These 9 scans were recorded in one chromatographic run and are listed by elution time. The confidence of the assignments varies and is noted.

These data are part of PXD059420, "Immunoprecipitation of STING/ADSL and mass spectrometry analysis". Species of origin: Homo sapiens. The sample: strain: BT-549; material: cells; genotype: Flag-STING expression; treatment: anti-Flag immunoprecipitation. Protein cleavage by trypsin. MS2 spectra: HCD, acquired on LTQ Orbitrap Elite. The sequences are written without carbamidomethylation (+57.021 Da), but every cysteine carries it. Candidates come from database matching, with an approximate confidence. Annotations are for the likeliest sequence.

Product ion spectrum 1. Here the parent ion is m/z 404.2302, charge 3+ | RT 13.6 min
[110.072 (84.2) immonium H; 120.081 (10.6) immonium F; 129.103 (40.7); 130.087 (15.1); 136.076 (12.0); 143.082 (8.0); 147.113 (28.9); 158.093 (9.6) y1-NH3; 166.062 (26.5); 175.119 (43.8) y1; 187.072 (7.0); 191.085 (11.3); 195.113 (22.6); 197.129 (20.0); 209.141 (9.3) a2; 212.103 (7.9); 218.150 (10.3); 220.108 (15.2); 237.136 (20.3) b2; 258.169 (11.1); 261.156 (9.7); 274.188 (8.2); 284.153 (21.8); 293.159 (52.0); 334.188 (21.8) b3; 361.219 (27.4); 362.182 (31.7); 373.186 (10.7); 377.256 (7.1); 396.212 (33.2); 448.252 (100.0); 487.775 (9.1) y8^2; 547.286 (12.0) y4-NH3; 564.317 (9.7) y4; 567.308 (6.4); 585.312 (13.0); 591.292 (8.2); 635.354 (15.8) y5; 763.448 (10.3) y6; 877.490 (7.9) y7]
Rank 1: VHPNKAEFIR 0.99
Mass error: +5.7 ppm
Observed mass: 1209.669 Da
Order taken from the database: V1-H2, E7-I9

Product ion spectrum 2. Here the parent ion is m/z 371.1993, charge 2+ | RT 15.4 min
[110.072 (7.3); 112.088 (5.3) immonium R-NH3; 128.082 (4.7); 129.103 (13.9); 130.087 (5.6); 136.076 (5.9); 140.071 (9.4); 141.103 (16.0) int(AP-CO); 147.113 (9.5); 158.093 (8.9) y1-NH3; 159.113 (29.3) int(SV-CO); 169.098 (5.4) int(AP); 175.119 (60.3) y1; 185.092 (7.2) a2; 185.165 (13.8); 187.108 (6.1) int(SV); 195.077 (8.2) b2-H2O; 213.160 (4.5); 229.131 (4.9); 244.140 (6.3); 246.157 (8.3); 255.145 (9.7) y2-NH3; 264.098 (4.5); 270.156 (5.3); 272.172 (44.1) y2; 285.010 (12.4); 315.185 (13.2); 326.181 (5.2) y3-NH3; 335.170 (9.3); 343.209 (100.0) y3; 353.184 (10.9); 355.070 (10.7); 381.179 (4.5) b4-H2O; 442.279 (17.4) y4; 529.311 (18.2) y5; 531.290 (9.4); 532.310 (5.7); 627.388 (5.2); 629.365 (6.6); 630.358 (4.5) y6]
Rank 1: [Gln->pyro-Glu]-QTSVAPR 0.99
Mass error: +3.2 ppm
Observed mass: 740.384 Da
Order taken from the database: none

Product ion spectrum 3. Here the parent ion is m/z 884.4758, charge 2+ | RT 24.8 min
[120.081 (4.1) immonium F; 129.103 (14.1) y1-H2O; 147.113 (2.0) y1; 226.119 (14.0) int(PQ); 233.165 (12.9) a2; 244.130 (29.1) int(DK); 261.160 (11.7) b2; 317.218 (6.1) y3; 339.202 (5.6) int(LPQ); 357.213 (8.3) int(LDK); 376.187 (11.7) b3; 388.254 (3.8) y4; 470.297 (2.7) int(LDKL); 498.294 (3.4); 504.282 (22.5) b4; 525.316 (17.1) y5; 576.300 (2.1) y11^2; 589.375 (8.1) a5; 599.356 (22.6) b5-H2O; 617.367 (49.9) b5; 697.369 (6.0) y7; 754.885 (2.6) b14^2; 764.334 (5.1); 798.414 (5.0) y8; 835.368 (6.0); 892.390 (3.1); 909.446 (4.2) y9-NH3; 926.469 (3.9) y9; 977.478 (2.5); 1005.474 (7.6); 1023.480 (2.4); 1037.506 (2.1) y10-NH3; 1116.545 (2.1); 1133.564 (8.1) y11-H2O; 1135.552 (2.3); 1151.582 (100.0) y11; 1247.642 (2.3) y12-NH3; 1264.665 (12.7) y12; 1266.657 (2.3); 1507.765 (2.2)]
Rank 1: FLDKLPQQTGDHAGIK 0.99
Mass error: +3.1 ppm
Observed mass: 1766.937 Da
Order taken from the database: F1-L2, P6-Q7, G10-D11

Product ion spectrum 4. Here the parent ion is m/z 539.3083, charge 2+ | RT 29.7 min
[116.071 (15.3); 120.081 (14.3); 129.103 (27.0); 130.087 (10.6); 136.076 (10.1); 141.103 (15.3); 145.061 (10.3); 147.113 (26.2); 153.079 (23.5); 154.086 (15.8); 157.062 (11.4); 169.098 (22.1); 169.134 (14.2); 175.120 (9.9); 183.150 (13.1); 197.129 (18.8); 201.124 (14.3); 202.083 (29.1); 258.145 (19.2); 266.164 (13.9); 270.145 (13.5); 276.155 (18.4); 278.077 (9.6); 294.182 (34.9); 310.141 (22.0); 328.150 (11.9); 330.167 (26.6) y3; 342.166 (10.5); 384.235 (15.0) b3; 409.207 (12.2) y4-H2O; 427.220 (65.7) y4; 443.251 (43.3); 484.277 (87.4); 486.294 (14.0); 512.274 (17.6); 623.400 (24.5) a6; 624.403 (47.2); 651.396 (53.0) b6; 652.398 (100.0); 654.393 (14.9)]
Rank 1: LNRVPAPPDV 0.90
Mass error: +3.9 ppm
Observed mass: 1076.602 Da
Order taken from the database: L1-R3, V4-A6, P8-V10

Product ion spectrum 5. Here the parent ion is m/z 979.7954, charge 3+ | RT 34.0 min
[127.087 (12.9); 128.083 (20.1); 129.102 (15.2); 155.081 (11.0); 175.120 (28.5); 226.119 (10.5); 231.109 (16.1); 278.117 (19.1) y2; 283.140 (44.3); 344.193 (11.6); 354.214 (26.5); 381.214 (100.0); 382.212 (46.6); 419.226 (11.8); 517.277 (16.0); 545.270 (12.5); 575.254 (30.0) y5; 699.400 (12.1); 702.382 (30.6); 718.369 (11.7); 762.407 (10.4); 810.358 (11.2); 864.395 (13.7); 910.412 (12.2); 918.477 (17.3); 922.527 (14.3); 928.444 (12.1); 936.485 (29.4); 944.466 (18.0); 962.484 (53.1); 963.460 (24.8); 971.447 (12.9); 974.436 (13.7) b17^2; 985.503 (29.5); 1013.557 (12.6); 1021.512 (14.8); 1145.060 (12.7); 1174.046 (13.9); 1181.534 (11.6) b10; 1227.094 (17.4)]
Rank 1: SRNSFTCQVTHEGNTVEKSLSPAECV 0.60
Observed mass: 2936.364 Da

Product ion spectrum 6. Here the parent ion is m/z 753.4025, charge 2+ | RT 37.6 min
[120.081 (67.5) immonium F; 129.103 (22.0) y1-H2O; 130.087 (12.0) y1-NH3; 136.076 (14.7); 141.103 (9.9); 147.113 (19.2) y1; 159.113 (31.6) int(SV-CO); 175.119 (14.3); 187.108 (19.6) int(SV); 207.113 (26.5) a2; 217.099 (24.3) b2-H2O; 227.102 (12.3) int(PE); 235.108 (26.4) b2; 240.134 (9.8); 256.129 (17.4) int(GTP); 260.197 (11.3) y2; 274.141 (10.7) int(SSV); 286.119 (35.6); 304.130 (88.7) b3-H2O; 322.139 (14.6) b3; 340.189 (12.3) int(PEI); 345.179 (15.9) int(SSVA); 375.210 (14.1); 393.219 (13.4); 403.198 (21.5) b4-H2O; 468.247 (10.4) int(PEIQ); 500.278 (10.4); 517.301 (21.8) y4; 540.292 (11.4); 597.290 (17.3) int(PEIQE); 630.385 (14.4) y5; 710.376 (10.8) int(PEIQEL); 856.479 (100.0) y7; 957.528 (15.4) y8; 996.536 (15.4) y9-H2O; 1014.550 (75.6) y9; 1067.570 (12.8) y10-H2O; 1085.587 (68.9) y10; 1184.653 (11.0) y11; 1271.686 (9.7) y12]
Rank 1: FSSVAGTPEIQELK 0.99
Mass error: +8.7 ppm
Observed mass: 1504.790 Da
Order taken from the database: F1-S2, P8-E9, Q11-E12

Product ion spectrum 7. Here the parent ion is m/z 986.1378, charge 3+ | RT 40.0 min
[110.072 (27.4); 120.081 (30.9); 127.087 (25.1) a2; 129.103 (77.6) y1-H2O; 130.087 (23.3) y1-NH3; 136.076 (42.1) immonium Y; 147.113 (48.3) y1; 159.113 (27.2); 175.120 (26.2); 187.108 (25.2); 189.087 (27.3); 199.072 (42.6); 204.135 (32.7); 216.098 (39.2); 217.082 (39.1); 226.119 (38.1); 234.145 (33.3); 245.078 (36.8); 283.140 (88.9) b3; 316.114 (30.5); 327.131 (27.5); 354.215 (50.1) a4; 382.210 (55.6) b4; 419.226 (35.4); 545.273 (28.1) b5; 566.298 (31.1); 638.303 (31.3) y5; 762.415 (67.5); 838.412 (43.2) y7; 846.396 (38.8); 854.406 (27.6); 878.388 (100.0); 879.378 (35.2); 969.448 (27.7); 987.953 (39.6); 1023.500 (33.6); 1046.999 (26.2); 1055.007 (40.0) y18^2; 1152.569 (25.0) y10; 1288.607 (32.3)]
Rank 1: GPQVYTMAPPKEEM[Oxidation]TQSQVSITCMVK 0.80; GPQVYTM[Oxidation]APPKEEMTQSQVSITCMVK 0.10
Observed mass: 2955.392 Da

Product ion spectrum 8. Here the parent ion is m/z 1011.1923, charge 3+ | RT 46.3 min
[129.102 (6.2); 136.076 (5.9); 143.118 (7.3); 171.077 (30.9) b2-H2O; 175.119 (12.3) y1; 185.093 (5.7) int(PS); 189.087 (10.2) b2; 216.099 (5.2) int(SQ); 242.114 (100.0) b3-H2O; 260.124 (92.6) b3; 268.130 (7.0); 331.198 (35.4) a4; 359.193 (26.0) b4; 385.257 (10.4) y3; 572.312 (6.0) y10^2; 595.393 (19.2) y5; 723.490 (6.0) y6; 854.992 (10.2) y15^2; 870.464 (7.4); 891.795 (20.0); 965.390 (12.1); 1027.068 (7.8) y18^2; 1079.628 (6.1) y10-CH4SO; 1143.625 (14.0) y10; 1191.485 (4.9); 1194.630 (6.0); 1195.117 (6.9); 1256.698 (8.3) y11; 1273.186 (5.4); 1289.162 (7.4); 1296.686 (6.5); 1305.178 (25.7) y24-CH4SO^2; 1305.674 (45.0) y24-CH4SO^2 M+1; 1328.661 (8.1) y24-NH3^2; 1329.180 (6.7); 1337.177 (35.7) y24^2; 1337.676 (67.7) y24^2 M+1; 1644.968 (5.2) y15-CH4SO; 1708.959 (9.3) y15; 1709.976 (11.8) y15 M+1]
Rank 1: TSAVPSTSTM[Oxidation]SQEPELLISGM[Oxidation]EKPLPLR 0.90
Mass error: +9.8 ppm
Observed mass: 3030.555 Da
Order taken from the database: T1-S2, P5-M10, S11-E13, P14-L17, S19-E22, P24-L25, P26-L27

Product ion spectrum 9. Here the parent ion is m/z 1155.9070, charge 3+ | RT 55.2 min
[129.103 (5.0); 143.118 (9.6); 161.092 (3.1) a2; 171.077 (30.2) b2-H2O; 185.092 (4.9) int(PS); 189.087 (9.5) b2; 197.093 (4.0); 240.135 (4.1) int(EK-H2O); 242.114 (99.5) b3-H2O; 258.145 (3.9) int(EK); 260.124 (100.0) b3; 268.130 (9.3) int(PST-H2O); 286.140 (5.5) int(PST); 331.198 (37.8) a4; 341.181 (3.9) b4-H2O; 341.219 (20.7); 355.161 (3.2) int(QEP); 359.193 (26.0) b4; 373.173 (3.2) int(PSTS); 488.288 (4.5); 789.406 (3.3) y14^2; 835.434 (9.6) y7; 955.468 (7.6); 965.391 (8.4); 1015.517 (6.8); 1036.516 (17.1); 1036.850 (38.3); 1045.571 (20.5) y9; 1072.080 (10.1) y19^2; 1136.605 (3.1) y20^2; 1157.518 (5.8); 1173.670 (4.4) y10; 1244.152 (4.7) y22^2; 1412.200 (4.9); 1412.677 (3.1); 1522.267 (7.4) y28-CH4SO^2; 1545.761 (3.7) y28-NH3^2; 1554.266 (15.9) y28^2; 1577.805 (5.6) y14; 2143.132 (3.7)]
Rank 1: TSAVPSTSTM[Oxidation]SQEPELLISGMEKPLPLRTDFS 0.90
Mass error: -1.8 ppm
Observed mass: 3464.699 Da
Order taken from the database: T1-S2, P5-M10, S11-Q12, P14-I18, S19-E22, P24-L25, P26-S32